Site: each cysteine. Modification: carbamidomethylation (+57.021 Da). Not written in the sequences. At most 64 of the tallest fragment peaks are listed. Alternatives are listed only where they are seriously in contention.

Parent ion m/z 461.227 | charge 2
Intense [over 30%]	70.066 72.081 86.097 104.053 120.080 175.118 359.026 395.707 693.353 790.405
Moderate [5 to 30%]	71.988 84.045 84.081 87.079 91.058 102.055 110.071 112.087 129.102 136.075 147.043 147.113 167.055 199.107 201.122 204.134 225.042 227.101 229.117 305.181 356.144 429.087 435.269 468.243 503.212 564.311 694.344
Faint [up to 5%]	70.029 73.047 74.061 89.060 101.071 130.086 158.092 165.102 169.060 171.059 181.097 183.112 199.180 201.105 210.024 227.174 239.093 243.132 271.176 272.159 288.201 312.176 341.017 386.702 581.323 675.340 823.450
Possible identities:
1. MPEEFIR (0.99)
Calculated mass: 920.4426 Da
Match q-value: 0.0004
Residues the ladder does not order: none
Matched peaks:
m/z 175.12: y1
m/z 288.20: y2
m/z 435.27: y3
m/z 564.31: y4
m/z 693.35: y5
m/z 790.41: y6
m/z 395.71: y6++
m/z 158.09: y1-NH3
m/z 271.18: y2-NH3
m/z 675.34: y5-H2O
m/z 386.70: y6-H2O++
m/z 201.11: a2
m/z 199.11: int. PE-CO
m/z 227.10: int. PE
m/z 356.14: int. PEE
m/z 503.21: int. PEEF
m/z 70.07: imm. P
m/z 84.05: imm. E-H2O
m/z 86.10: imm. L/I
m/z 102.06: imm. E
m/z 104.05: imm. M
m/z 112.09: imm. R-NH3
m/z 120.08: imm. F
Likely co-fragmented peptide: VELLYTGK [z=2] - y1 147.11, y2 204.13, b2 229.12, y3 305.18, y4 468.24, y5 581.32, y7 823.45

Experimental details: Material from Nitrospira moscoviensis was analysed. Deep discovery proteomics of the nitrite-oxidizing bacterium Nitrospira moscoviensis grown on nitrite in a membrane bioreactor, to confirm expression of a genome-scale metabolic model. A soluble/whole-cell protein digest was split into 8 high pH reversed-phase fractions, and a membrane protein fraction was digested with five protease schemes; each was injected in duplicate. The sample: run type: fraction series; strain: M-1; genome: NZ_CP011801.1; material: cells; medium: NOB mineral salts medium with nitrite; setting: membrane bioreactor, steady state; extract: soluble protein fraction, high pH reversed-phase fractionated; fraction: high pH fraction 3. Proteins were digested with trypsin. Spectrometer: Q Exactive.